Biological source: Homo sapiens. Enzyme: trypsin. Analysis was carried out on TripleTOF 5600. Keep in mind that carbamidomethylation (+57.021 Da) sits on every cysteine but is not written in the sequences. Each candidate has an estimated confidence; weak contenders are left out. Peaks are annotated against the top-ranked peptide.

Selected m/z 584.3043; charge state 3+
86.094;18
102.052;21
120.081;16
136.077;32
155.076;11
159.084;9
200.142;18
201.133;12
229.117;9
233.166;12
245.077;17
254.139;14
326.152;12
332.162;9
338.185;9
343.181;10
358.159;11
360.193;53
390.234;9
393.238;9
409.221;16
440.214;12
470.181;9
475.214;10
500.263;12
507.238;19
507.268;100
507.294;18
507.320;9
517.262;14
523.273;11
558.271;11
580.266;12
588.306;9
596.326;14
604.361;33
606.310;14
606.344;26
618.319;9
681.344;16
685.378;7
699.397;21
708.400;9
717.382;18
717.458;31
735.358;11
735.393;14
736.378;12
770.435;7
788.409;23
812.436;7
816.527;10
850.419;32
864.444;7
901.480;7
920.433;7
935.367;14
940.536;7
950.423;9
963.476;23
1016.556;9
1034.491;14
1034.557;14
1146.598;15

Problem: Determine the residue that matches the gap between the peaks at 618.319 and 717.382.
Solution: A residue mass of 99.068, that of valine (V), matches the observed gap of 99.063.

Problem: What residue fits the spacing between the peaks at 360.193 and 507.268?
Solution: The residue matching the gap of 147.075 is phenylalanine (F), residue mass 147.068.

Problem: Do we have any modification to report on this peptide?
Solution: The answer is no.

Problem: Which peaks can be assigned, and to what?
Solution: y(4) = 360.193 | y(5) = 507.268 | y(5)(2+) = 254.139 | y(6) = 606.344 | y(7) = 735.393 | y(8) = 850.419 | y(9) = 963.476 | b(6) = 618.319 | b(7) = 717.382 | b(10) = 1016.556 | a(2) = 233.166 | int(LDE) = 358.159 | imm. L/I = 86.094 | imm. F = 120.081

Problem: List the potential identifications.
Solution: FLGQATVALDEVFGAGR
Certainty: confident, 99%

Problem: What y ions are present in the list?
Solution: y4, y5, y6, y7, y8 and y9.

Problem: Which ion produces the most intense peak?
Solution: Ion y(5) is the peak at m/z 507.268: the last 5 residues (FGAGR), charge 1+.

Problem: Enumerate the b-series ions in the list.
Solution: b6, b7 and b10.

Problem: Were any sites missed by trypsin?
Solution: There are none.